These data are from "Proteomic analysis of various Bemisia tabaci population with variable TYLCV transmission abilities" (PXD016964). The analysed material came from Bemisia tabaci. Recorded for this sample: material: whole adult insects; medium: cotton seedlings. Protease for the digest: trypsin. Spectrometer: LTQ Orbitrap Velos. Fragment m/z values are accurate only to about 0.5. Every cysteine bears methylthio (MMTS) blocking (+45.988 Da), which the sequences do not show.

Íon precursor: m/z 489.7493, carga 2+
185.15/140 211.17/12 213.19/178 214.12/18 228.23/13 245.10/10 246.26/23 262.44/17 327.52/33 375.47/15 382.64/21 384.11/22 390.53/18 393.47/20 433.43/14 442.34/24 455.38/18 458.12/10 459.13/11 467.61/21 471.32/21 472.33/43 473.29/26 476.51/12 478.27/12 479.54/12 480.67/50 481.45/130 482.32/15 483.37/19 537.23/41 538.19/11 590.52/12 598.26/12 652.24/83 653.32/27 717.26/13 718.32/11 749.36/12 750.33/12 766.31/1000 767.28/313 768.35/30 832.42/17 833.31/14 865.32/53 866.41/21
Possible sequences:
* IVNDFQDK (very strong, 99%)
Mods: none
Calculated mass: 977.4818 Da
Matched intensity: 73%
Bonds covered: 4 of 7
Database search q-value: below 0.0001
Order taken from the database: F5-K8
Explained peaks:
185.15/140(a2) 211.17/12(unknown) 213.19/178(b2) 214.12/18(unknown) 228.23/13(unknown) 245.10/10(unknown) 246.26/23(unknown) 262.44/17(unknown) 327.52/33(unknown) 375.47/15(unknown) 382.64/21(unknown) 384.11/22(unknown) 390.53/18(unknown) 393.47/20(unknown) 433.43/14(unknown) 442.34/24(b4) 455.38/18(unknown) 458.12/10(unknown) 459.13/11(unknown) 467.61/21(unknown) 471.32/21(unknown) 472.33/43(unknown) 473.29/26(unknown) 476.51/12(unknown) 478.27/12(unknown) 479.54/12(unknown) 480.67/50(p-H2O++) 481.45/130(unknown) 482.32/15(unknown) 483.37/19(unknown) 537.23/41(y4) 538.19/11(y4 M+1) 590.52/12(unknown) 598.26/12(unknown) 652.24/83(y5) 653.32/27(y5 M+1) 717.26/13(unknown) 718.32/11(unknown) 749.36/12(unknown) 750.33/12(unknown) 766.31/1000(y6) 767.28/313(y6 M+1) 768.35/30(unknown) 832.42/17(unknown) 833.31/14(unknown) 865.32/53(y7) 866.41/21(y7 M+1)